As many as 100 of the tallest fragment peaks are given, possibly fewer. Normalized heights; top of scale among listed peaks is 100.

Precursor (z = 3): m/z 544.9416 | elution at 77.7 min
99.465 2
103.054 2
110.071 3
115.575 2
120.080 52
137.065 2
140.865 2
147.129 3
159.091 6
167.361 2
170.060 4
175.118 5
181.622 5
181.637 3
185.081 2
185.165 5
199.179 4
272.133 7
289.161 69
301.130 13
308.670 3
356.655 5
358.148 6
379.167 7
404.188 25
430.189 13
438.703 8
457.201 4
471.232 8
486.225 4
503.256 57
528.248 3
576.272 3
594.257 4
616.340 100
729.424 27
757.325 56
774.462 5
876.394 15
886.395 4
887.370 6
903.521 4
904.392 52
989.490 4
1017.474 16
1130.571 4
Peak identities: 175.118 y1 +R, 289.161 y2 +N, 404.188 y3 +D, 503.256 y4 +V, 616.340 y5 +L, 308.670 y5²⁺, 729.424 y6 +I, 301.130 b2 +YH, 358.148 b3 +G, 471.232 b4 +L, 757.325 b7 +GND, 379.167 b7²⁺, 904.392 b8 +F, 1017.474 b9 +I, 1130.571 b10 +L, 272.133 y2-NH3, 486.225 y4-NH3, 887.370 b8-NH3, 876.394 a8, 110.071 imm. H, 120.080 imm. F
Peptide call: YHGLGNDFILVDNR, 99%
Molecular formula: C73H109N21O22
Calculated monoisotopic mass: 1631.8056 Da
Mass error: -1.6 ppm
Explained intensity: 84%
Bond coverage: 10 of 13
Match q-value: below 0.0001
Stretches of unproven order: Y1-H2, G5-D7

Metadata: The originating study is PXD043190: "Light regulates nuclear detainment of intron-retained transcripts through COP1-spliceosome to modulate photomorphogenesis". This one is from Arabidopsis thaliana. The digestion used trypsin. Precursors were fragmented using HCD; instrument: Orbitrap Fusion.